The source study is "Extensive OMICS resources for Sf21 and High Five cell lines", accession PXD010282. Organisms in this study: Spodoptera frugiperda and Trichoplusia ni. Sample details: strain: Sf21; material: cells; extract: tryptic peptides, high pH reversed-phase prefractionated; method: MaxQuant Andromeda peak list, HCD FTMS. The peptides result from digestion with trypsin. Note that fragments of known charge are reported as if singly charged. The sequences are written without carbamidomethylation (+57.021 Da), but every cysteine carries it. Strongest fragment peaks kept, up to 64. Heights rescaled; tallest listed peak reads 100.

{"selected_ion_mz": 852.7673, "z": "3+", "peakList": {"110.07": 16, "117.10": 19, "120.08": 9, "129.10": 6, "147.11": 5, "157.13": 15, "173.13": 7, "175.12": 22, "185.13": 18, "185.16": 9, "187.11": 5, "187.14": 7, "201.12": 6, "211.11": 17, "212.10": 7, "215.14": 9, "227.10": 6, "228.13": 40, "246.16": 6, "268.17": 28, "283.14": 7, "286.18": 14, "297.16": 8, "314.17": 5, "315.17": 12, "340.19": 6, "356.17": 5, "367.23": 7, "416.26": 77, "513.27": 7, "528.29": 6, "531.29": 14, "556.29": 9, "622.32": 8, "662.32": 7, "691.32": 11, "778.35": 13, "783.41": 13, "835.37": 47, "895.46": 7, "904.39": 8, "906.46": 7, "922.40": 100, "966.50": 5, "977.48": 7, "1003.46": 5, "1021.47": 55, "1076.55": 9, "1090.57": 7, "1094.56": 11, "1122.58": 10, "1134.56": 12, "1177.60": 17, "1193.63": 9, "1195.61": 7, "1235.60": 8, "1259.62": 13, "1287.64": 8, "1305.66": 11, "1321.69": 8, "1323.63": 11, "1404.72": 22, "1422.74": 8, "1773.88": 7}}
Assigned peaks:
ion	m/z
y1	175.12
y2	246.16
y4	416.26
y5	531.29
y6	691.32
y7	778.35
y8	835.37
y9	922.40
y10	1021.47
y11	1134.56
y12	1235.60
y17	1773.88
b2	228.13
b3	315.17
b7	783.41
b11	1193.63
b12	1321.69
b13	1422.74
y5-18	513.27
y9-18	904.39
y10-18	1003.46
b2-17	211.11
b3-18	297.16
b13-18	1404.72
internal LA-28	157.13
internal SL-28	173.13
internal LA	185.13
internal VS	187.11
internal TL-28	187.14
internal SL	201.12
internal TL	215.14
internal LEA	314.17
internal PLE	340.19
internal AFH	356.17
imm. H	110.07
imm. F	120.08
Suggested sequence: VQSLAFHPLEAQTLVSGSCDGLAR
Confidence: 99%
PTMs: only the fixed ones
Precursor error: -0.1 ppm
Matched intensity: 70%
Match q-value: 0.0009
Organism: Spodoptera frugiperda